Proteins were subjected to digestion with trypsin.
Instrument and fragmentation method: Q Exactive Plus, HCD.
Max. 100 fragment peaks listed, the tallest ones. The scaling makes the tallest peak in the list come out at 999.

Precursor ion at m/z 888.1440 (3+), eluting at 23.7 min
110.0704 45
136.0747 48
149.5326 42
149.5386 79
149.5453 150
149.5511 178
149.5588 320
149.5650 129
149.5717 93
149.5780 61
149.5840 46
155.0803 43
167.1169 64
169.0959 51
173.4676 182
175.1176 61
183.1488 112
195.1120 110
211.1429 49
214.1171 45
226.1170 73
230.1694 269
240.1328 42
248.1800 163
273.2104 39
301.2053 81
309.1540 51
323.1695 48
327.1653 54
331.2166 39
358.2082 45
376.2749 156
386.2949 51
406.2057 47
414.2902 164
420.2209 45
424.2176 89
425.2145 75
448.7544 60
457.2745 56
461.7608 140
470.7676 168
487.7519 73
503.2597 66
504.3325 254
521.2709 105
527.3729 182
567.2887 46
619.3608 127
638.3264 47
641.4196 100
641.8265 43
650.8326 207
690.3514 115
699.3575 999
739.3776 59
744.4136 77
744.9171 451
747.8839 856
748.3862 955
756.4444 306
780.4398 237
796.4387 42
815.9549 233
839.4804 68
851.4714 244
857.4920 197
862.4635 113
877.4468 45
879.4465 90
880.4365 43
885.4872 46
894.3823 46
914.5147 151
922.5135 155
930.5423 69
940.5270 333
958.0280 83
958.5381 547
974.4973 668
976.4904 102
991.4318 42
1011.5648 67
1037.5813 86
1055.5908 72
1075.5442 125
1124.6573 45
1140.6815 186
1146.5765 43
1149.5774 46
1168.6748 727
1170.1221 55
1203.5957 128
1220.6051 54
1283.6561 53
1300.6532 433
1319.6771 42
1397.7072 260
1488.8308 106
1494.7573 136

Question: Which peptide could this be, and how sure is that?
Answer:
1) [TMT6plex]-AILNDTTPLPPPGATPEEDQK[TMT6plex]	confident

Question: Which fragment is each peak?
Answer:
699.36 y11++
748.39 y12++ iso1
747.88 y12++
1168.67 b9
974.50 y6
958.54 b7
1300.65 y10
940.53 b7-H2O
756.44 b5
230.17 cleaved tag
1397.71 y11
504.33 y2
650.83 y10++
857.49 b6
1140.68 a9
527.37 b3
414.29 b2
376.27 y1
1494.76 y12
1203.60 y9
619.36 y3
1075.54 y7
690.35 y11-H2O++
183.15 int PL-CO
195.11 int PP
521.27 int PPPGAT
641.42 b4
424.22 int PPGAT
1037.58 b8-H2O
301.21 b1
487.75 y6++
226.12 int PGA
1055.59 b8
930.54 a7
839.48 b6-H2O
167.12 int PP-CO
739.38 y12-NH3++
327.17 int PGAT
386.29 a2
211.14 int PL
323.17 int PPGA
420.22 int PPPGA
877.45 y5
1146.58 y8
641.83 y10-H2O++
155.08 int PG
273.21 a1

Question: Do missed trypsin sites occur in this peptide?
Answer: No, none.

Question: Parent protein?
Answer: Acetyltransferase-like protein (CTHT_0049340, G0SB91, Chaetomium thermophilum), residues 62 to 82.

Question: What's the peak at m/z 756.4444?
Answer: The peak at m/z 756.4444 comes from b5, that is, the first 5 residues (AILND), charge 1+.